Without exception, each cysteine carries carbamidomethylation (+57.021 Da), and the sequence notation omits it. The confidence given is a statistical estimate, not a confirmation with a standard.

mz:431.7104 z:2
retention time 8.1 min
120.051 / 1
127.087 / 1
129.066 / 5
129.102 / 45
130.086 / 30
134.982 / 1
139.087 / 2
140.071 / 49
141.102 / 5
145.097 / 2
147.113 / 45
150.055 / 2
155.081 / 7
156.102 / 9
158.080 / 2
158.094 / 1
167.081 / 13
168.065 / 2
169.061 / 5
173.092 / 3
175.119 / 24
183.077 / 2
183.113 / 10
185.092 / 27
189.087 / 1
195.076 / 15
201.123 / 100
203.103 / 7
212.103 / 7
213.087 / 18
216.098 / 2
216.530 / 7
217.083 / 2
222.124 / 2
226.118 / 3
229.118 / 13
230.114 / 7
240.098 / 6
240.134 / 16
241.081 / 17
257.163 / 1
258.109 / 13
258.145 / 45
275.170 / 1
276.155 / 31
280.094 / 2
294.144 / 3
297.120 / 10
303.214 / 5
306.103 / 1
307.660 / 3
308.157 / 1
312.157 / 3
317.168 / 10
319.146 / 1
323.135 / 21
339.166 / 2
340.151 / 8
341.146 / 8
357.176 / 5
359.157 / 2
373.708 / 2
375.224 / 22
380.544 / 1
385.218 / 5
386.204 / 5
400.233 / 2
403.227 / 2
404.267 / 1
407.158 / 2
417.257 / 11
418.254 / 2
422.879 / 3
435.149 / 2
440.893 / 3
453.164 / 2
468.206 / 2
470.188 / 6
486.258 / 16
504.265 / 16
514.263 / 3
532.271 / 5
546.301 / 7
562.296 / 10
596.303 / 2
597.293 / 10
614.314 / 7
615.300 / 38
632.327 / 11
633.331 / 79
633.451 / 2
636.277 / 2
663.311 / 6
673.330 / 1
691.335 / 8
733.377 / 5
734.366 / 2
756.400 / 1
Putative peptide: ETQEVEK
Probability: 99%
Modified residues: none
Elemental formula: C35H59N9O16
Theoretical neutral mass: 861.4080 Da
Share of listed intensity explained: 36%
Bond coverage: 6 of 6
Matched peaks: 129.102 is y1-H2O, 130.086 is y1-NH3, 147.113 is y1, 203.103 is a2, 213.087 is b2-H2O, 258.145 is y2-H2O, 276.155 is y2, 307.660 is y5-H2O^2, 308.157 is y5-NH3^2, 339.166 is int(QEV-H2O), 341.146 is b3-H2O, 357.176 is int(QEV), 359.157 is b3, 375.224 is y3, 470.188 is b4-H2O, 486.258 is y4-H2O, 504.265 is y4, 614.314 is y5-H2O, 615.300 is y5-NH3, 632.327 is y5, 733.377 is y6

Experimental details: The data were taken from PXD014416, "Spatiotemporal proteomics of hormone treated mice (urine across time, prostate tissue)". The origin of the sample is Mus musculus. Digested with trypsin. Mass spectrometer Q Exactive, fragmentation HCD.